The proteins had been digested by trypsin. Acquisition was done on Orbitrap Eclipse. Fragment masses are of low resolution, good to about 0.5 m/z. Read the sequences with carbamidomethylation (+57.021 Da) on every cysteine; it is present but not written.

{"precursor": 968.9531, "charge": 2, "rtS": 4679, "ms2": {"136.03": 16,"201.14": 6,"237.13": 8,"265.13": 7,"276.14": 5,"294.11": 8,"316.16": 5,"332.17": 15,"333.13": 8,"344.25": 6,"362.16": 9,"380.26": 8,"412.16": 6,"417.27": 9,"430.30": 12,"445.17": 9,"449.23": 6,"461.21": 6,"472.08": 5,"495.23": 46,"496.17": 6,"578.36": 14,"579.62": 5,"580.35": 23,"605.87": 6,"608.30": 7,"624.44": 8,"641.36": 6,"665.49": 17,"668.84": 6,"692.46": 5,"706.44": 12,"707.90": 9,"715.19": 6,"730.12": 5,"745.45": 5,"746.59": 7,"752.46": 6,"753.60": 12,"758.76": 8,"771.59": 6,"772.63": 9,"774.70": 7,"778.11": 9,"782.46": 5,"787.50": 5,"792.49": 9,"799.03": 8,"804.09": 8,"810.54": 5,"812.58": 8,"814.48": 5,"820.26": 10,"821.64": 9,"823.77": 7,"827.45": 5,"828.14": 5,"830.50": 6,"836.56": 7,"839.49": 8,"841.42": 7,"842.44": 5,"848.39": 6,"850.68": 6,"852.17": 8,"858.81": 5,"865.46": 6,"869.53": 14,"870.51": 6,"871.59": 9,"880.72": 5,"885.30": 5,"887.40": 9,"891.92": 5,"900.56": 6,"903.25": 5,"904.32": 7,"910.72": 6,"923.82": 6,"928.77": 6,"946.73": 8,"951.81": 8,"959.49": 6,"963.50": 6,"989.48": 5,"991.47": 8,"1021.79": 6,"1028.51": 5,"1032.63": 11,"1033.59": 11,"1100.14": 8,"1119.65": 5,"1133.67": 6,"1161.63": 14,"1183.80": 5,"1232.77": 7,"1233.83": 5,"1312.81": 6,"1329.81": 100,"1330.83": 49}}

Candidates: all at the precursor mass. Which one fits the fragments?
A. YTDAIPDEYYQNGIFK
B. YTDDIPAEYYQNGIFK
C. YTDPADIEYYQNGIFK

B fits best.

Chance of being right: 0.99
Fragment assignments: [(294.11, "y2"), (578.36, "y5"), (706.44, "y6"), (869.53, "y7"), (1032.63, "y8"), (1161.63, "y9"), (1232.77, "y10"), (1329.81, "y11"), (665.49, "y11²⁺"), (265.13, "b2"), (380.26, "b3"), (495.23, "b4"), (608.30, "b5"), (362.16, "b3-H2O"), (887.40, "b8-H2O"), (237.13, "a2"), (580.35, "a5"), (496.17, "b4 M+1"), (870.51, "y7 M+1"), (1233.83, "y10 M+1"), (1330.83, "y11 M+1")]